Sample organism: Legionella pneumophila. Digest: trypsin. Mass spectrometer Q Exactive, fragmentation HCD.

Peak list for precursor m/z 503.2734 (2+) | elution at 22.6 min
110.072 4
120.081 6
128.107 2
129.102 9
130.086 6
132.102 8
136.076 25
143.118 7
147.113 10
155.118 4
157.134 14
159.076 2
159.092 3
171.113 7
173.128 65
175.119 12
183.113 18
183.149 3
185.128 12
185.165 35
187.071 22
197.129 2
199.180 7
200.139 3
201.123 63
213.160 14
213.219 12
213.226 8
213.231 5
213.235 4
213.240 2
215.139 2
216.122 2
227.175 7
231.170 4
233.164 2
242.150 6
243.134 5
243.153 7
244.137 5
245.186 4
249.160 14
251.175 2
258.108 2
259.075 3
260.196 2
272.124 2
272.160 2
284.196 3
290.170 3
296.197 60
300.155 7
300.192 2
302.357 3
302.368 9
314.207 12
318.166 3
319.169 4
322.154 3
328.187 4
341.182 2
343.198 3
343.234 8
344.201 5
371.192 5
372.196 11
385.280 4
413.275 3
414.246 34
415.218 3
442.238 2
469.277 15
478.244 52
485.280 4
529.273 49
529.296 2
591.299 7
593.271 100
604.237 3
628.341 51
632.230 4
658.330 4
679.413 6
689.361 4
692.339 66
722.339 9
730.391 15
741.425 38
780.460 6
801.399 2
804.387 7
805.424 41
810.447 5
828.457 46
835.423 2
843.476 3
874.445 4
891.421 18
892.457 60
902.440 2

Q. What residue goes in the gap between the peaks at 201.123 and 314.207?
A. Here the gap is 113.084, a match for leucine or isoleucine (L/I) with its residue mass of 113.084.

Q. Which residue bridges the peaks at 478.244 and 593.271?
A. The gap is 115.027, which matches aspartate (D), residue mass 115.027.

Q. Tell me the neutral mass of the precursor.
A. Using (m/z − 1.00728) × 2, the mass is 1004.532 Da.

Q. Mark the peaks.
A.
173.13: a2
175.12: y1
183.11: b2-18
185.17: int LV-28
201.12: b2
213.16: int LV
272.12: int VDG
296.20: b3-18
300.19: int SLV
314.21: b3
322.15: y2
328.19: int LVD
371.19: int VDGV
385.28: a4
413.28: b4
414.25: y4-64
415.22: int SLVD
478.24: y4
529.27: y5-64
593.27: y5
628.34: y6-64
692.34: y6
741.43: y7-64
805.42: y7
828.46: y8-64
874.45: y8-18
892.46: y8

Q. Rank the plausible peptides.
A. ISLVDGVM[+15.9949]R - confident, 99%

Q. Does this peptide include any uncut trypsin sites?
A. There are none.

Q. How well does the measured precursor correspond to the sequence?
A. Calculation gives m/z 503.2735, hence an error of -0.2 ppm.

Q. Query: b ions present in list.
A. b2, b3 and b4.

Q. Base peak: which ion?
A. The annotation at m/z 593.271 is y5, which stands for the last 5 residues (DGVMR), charge 1+.